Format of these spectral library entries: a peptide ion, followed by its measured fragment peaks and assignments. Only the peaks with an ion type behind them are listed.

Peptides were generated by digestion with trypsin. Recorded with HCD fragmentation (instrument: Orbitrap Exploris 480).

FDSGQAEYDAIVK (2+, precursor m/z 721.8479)
[101.072, 0.16](Imm-Q) [120.081, 1.00](Imm-F) [129.103, 0.22](y1-H2O) [130.087, 0.10](y1-NH3) [136.077, 0.05](Imm-Y)
[145.061, 0.10](internal SG) [147.114, 0.22](y1) [186.090, 0.08](internal GQ) [203.068, 0.06](internal DS) [235.109, 0.39](a2)
[246.182, 0.25](y2) [263.104, 0.69](b2) [273.121, 0.19](internal SGQ) [332.127, 0.05](b3-H2O) [344.159, 0.06](internal SGQA)
[350.136, 0.17](b3) [359.266, 0.10](y3) [388.150, 0.08](internal DSGQ) [389.148, 0.10](b4-H2O) [430.305, 0.23](y4)
[479.180, 0.06](internal AEYD) [509.767, 0.11](y9-H2O(2+)) [517.208, 0.06](b5-H2O) [518.196, 0.05](b5-NH3) [535.221, 0.08](b5)
[538.766, 0.05](y10-NH3(2+)) [545.334, 0.18](y5) [581.798, 0.04](y11-H2O(2+)) [582.295, 0.05](y11-H2O(2+) 13C) [606.258, 0.05](b6)
[708.398, 0.43](y6) [735.305, 0.04](b7) [819.427, 0.06](y7-H2O) [837.441, 0.56](y7) [908.478, 0.99](y8)
[1036.538, 0.13](y9) [1076.538, 0.06](y10-NH3) [1093.558, 0.32](y10) [1180.589, 0.46](y11) [1278.590, 0.04](y12-NH3)
[1295.618, 0.15](y12)
Assignment confidence: 99%

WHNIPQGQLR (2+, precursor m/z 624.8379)
[110.072, 0.09](Imm-H) [159.092, 0.10](Imm-W) [175.120, 0.06](y1) [252.110, 0.05](internal HN) [271.180, 0.01](y2-NH3)
[296.152, 0.07](a2) [324.147, 0.57](b2) [365.196, 0.06](internal HNI) [420.183, 0.02](b3-H2O) [421.162, 0.03](b3-NH3)
[438.190, 0.31](b3) [473.285, 0.03](y4) [523.281, 0.10](y9-NH3(2+)) [531.796, 0.33](y9(2+)) [534.250, 0.04](b4-NH3)
[551.275, 0.13](b4) [615.831, 0.03](prec-H2O(2+)) [616.324, 0.40](prec-NH3(2+)) [681.371, 0.06](y6-NH3) [698.398, 1.00](y6)
[811.482, 0.21](y7) [908.502, 0.05](y8-NH3) [925.526, 0.85](y8) [1062.582, 0.03](y9)
Assignment confidence: 99%